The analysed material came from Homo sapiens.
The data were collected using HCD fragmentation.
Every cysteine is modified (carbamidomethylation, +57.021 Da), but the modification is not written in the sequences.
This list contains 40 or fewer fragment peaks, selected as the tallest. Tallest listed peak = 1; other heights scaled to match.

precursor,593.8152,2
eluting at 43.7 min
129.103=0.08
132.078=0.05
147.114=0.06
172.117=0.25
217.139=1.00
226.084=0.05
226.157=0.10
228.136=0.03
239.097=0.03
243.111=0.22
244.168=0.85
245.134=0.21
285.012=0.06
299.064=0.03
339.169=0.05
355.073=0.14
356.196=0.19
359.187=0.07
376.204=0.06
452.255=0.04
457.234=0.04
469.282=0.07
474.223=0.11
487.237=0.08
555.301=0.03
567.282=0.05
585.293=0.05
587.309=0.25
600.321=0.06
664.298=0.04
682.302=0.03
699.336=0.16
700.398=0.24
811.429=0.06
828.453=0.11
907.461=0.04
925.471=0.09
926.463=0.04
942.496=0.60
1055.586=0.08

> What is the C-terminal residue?
Lysine, written K.

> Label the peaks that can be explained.
147.11 is y1 +K, 244.17 is y2 +P, 474.22 is y4 +DD, 587.31 is y5 +L, 700.40 is y6 +L, 828.45 is y7 +Q, 942.50 is y8 +N, 1055.59 is y9 +I, 245.13 is b2 +MI, 487.24 is b4 +NQ, 600.32 is b5 +L, 129.10 is y1-H2O, 226.16 is y2-H2O, 811.43 is y7-NH3, 925.47 is y8-NH3, 217.14 is a2, 228.14 is internal-IN, 243.11 is internal-NQ, 356.20 is internal-INQ, 457.23 is internal-LLDD, 469.28 is internal-INQL

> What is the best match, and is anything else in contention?
MINQLLDDPK [99%]

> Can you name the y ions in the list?
y1, y2, y4, y5, y6, y7, y8 and y9.